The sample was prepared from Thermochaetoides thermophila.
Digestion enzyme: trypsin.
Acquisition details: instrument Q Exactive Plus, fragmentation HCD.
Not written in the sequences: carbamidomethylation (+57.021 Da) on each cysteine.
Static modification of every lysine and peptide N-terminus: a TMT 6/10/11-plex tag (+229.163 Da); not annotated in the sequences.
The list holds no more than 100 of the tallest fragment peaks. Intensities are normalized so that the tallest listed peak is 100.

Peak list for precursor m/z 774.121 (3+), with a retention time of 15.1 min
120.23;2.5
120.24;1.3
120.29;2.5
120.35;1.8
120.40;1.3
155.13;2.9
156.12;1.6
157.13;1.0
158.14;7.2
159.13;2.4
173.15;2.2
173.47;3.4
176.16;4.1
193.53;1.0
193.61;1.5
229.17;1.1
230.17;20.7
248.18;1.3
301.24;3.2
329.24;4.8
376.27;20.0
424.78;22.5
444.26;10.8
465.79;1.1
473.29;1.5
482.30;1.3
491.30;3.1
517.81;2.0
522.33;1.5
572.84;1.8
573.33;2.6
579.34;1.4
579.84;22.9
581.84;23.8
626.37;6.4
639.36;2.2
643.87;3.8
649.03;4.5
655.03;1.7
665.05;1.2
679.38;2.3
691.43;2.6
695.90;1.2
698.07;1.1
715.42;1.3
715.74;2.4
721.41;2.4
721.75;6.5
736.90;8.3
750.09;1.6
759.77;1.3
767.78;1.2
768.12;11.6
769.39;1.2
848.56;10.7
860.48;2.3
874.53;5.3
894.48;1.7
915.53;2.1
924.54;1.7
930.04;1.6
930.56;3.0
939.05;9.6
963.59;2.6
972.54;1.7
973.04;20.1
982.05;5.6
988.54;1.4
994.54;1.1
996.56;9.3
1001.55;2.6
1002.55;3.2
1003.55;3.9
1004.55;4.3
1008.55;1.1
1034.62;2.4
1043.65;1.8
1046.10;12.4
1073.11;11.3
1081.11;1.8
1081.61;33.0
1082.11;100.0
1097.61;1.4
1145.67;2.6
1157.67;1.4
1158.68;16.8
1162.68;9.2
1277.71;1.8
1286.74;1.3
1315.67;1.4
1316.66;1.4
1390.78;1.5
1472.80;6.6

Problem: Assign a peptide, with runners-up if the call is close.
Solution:
1. VDEKLDQADKDK (confidence 99%)

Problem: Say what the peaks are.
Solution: 376.27 is y1 +K, 491.30 is y2 +D, 848.56 is y3 +K, 424.78 is y3++, 963.59 is y4 +D, 482.30 is y4++, 1034.62 is y5 +A, 517.81 is y5++, 1162.68 is y6 +Q, 581.84 is y6++, 1277.71 is y7 +D, 639.36 is y7++, 1390.78 is y8 +L, 695.90 is y8++, 874.53 is y9++ +K, 939.05 is y10++ +E, 626.37 is y10+++, 996.56 is y11++ +D, 329.24 is b1 +V, 444.26 is b2 +D, 930.56 is b4 +EK, 465.79 is b4++, 1043.65 is b5 +L, 522.33 is b5++, 1158.68 is b6 +D, 579.84 is b6++, 1286.74 is b7 +Q, 643.87 is b7++, 679.38 is b8++ +A, 1472.80 is b9 +D, 736.90 is b9++, 915.53 is b10++ +K, 973.04 is b11++ +D, 473.29 is y2-H2O, 572.84 is y6-H2O++, 573.33 is y6-NH3++, 930.04 is y10-H2O++, 301.24 is a1, 768.12 is p-H2O+++, 715.42 is internal-DEKL, 230.17 is cleaved tag